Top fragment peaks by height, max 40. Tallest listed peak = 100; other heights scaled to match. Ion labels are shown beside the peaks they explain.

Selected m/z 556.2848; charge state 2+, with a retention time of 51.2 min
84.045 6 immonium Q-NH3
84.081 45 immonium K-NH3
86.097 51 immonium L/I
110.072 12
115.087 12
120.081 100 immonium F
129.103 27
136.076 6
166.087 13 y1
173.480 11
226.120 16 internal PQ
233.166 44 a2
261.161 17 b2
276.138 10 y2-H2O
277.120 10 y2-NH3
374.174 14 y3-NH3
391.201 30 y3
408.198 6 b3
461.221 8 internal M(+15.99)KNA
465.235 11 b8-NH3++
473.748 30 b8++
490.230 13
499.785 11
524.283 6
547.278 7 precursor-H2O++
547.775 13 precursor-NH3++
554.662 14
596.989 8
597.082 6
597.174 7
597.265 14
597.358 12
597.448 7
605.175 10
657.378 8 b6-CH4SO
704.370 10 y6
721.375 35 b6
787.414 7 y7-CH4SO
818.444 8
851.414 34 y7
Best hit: FLM(+15.99)KNAPQF (confidence 99%)
PTMs: oxidation on M3
Elemental formula: C52H78N12O13S
Theoretical neutral mass: 1110.5532 Da
Error: +1.7 ppm
Cleavages seen: 4 of 8
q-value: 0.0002
From protein: Squalene monooxygenase (SQLE, Q14534)
Protein's organism: Homo sapiens
Residues the ladder does not order: F1-L2, K4-A6, P7-Q8

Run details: The sample under study is from Homo sapiens. Sample conditions: run type: fraction series; strain: SK-N-MC expressing HLA-A*02:01; material: cells; health: Ewing sarcoma; treatment: interferon gamma; dose: 100 IU/mL; time: 24 h; extract: HLA class I peptides (bb7.2 immunoprecipitation); fraction: 2. Measurement was carried out with no protease digestion. Mass spectrometer Orbitrap Fusion, fragmentation HCD.